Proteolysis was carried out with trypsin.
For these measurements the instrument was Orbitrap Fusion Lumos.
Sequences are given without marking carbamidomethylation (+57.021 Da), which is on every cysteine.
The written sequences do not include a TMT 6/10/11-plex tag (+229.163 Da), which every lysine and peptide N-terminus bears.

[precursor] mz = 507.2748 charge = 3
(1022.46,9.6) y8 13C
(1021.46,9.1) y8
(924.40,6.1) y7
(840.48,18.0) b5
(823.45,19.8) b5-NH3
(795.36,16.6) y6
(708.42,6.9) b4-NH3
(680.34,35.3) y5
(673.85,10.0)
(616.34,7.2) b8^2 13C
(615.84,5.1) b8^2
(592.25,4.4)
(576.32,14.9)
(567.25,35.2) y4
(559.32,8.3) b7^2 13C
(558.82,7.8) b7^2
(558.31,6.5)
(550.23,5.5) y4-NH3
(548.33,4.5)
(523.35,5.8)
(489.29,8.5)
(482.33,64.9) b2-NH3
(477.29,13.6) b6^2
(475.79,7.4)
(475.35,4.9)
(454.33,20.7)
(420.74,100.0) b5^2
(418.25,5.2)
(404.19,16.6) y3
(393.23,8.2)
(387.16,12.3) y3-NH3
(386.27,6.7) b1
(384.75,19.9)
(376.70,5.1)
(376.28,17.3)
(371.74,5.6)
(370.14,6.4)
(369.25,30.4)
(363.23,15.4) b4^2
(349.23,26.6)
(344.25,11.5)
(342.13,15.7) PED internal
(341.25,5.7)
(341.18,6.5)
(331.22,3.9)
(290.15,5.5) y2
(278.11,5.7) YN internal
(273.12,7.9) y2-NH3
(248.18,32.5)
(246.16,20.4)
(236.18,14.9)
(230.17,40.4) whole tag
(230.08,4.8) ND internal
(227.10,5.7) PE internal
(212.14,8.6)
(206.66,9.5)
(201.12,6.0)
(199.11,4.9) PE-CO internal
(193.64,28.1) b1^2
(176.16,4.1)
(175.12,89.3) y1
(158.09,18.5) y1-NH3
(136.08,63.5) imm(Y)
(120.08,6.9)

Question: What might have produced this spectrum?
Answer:
- RLPEDLYNDR	almost certain, 99%

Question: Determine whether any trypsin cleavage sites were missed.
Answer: Yes, 1; the enzyme did not cut after R1.